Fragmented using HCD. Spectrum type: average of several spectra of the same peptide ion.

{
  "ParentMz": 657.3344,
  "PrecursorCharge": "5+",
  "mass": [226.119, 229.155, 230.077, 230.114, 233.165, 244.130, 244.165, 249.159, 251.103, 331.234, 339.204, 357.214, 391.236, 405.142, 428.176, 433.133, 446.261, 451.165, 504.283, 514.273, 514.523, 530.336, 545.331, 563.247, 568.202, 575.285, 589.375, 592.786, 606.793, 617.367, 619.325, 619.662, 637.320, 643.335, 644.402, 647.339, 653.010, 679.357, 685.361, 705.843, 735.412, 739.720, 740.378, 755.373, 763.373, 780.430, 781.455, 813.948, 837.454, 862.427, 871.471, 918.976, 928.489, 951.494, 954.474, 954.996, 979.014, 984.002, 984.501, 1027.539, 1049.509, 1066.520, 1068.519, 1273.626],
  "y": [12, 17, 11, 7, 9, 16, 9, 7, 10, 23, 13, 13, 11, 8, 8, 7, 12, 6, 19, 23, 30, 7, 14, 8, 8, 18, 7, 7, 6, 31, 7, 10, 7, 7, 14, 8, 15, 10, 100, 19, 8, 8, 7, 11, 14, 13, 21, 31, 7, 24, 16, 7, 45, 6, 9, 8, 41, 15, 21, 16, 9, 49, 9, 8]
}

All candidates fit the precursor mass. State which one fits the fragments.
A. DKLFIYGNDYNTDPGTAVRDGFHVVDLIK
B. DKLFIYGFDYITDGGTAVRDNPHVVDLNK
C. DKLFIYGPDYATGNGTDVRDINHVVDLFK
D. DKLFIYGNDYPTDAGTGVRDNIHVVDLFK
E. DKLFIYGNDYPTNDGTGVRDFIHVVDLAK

Final answer: E, DKLFIYGNDYPTNDGTGVRDFIHVVDLAK.

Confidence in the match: confident, 99%
Labelled peaks:
331.234  y3
446.261  y4
545.331  y5
644.402  y6
781.455  y7
391.236  y7^2
813.948  y15^2
871.471  y16^2
928.489  y17^2
619.325  y17^3
979.014  y18^2
653.010  y18^3
1027.539  y19^2
685.361  y19^3
739.720  y20^3
244.130  b2
357.214  b3
504.283  b4
617.367  b5
780.430  b6
837.454  b7
951.494  b8
1066.520  b9
226.119  b2-H2O
339.204  b3-H2O
589.375  a5
230.077  internal-ND
428.176  internal-PTND
619.662  y17^3+i